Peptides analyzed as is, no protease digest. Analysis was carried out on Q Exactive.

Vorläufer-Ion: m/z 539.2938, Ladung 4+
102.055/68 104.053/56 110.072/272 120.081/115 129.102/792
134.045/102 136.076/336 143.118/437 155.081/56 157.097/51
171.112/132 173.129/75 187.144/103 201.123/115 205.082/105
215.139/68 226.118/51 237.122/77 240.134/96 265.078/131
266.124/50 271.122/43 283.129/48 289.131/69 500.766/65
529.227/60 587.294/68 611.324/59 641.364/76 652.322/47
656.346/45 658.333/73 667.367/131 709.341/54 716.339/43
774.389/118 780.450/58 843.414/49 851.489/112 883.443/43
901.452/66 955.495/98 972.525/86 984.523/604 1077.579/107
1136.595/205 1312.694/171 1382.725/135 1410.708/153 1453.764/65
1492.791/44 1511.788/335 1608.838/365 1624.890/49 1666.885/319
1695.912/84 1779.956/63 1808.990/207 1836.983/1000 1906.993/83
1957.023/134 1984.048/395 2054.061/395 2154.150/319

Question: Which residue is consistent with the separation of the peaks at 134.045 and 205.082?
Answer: The interval measures 71.037 and matches alanine (A), residue mass 71.037.

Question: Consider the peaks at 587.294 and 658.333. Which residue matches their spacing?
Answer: Subtraction gives 71.039, which matches the residue mass of alanine (A) (71.037).

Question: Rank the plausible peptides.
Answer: AVC(+57.02)KAGAVEKGVPLYRHIAD
Confidence: almost certain

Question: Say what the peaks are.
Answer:
y1 134.045
y2 205.082
y5 611.324
y6 774.389
y8 984.523
y15 1624.890
y16 1695.912
y18 1984.048
b2 171.112
b6 587.294
b7 658.333
b17 1836.983
a2 143.118
a17 1808.990
precursor++ 1077.579
precursor 2154.150
internal PLYRH 667.367
internal PLYRHI 780.450
imm(E) 102.055
imm(H) 110.072
imm(Y) 136.076